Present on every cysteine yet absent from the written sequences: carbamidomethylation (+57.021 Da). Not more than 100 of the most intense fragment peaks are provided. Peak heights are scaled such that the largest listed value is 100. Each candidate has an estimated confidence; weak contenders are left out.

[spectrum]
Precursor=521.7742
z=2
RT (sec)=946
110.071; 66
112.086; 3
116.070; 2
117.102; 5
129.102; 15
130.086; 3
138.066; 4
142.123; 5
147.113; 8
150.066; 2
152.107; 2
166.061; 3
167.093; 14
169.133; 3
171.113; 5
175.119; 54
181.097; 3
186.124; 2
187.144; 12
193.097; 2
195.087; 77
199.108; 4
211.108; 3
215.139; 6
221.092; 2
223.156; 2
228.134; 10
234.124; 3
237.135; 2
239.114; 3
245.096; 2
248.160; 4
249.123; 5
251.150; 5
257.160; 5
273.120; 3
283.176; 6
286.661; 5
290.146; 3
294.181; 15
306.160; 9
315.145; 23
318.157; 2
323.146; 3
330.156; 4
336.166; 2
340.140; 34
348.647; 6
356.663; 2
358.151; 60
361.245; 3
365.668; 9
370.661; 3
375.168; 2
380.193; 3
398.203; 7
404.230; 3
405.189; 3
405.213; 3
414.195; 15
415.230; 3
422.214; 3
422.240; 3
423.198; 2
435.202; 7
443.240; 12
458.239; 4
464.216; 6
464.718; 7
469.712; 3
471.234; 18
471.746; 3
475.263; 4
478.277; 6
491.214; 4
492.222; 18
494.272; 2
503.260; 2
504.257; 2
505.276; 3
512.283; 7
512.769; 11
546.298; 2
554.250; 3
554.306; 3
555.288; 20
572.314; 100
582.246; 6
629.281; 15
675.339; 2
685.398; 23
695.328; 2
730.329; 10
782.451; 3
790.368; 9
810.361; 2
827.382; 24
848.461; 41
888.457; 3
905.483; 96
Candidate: HGYIPGKN[Deamidated]R - 99%
Modifications: deamidation on N8
Formula: C46H71N15O13
Mass error: -1.7 ppm
Matched intensity: 63%
Source protein: Coronin-1C (CORO1C, Q9ULV4)
Residues: 392-400
Neutral mass: 1041.534 Da
Stretches of unproven order: G6-K7
Interpreted peaks: 572.314 -> y5, 905.483 -> y8, 195.087 -> b2, 110.071 -> imm(H), 358.151 -> b3, 175.119 -> y1, 848.461 -> y7, 340.140 -> b3-H2O, 685.398 -> y6, 555.288 -> y5-NH3, 471.234 -> b4, 167.093 -> a2, 443.240 -> a4, 512.769 -> prec-H2O^2, 398.203 -> internal PGKN[Deamidated], 283.176 -> internal PGK, 286.661 -> y5^2, 330.156 -> a3, 458.239 -> y4-NH3, 475.263 -> y4, 273.120 -> y2-NH3, 290.146 -> y2, 888.457 -> y8-NH3, 112.086 -> imm(R-NH3), 186.124 -> internal GK, 193.097 -> internal GY-CO, 221.092 -> internal GY
Probable co-eluting peptide: LTPTHGEMR, 2+, precursor 521.26. Ions: 215.139 -> b2, 306.160 -> y2, 435.202 -> y3, 492.222 -> y4, 629.281 -> y5, 730.329 -> y6, 827.382 -> y7

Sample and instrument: The sample was sourced from Homo sapiens. Sample details: clinical group: histologically normal; time: adult; material: prostate; extract: basic reversed-phase peptide fractionation; method: basic reversed-phase fractionation, LTQ Orbitrap Elite; fraction: 22. enzyme=trypsin. Note that fragmentation was by HCD.